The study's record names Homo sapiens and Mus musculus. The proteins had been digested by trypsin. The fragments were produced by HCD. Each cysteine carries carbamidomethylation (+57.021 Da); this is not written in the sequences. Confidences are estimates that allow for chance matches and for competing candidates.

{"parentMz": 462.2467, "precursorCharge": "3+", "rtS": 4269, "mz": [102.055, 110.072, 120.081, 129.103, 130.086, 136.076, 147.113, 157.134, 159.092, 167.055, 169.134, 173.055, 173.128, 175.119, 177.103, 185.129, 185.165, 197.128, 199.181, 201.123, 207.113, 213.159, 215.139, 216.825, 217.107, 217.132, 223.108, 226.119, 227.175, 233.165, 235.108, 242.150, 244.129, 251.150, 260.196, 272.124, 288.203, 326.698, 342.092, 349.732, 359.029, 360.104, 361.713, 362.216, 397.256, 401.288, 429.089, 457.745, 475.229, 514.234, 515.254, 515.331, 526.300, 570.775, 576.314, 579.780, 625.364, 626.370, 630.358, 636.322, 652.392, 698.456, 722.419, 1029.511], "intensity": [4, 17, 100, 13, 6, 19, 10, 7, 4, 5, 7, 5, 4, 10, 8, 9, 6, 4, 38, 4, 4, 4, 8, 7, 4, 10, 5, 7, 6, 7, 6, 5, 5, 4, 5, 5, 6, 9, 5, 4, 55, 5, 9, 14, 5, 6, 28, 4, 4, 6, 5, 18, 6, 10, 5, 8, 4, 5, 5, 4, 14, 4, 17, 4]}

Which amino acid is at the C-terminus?
L/I, that is, leucine or isoleucine.

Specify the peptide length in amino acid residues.
Residue count: 11.

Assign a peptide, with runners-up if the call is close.
1) LIEDDFHNLRL | high, 99%

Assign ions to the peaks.
Imm-E at 102.06, Imm-H at 110.07, Imm-F at 120.08, a2 at 199.18, b2 at 227.18, y2 at 288.20, y5++ at 326.70, int. EDD-H2O at 342.09, int. EDD at 360.10, y3 at 401.29, y7++ at 457.75, y8++ at 515.25, y4 at 515.33, y9-H2O++ at 570.78, y9++ at 579.78, y10++ at 636.32, y5 at 652.39, y8 at 1029.51

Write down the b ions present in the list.
b2.

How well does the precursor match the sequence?
Against the calculated m/z of 462.2455, the error is +2.6 ppm.

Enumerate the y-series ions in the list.
y2, y3, y4, y5, y7, y8, y9 and y10.

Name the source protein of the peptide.
Mucin-13 (Muc13, P19467, Mus musculus), residues 522 to 532.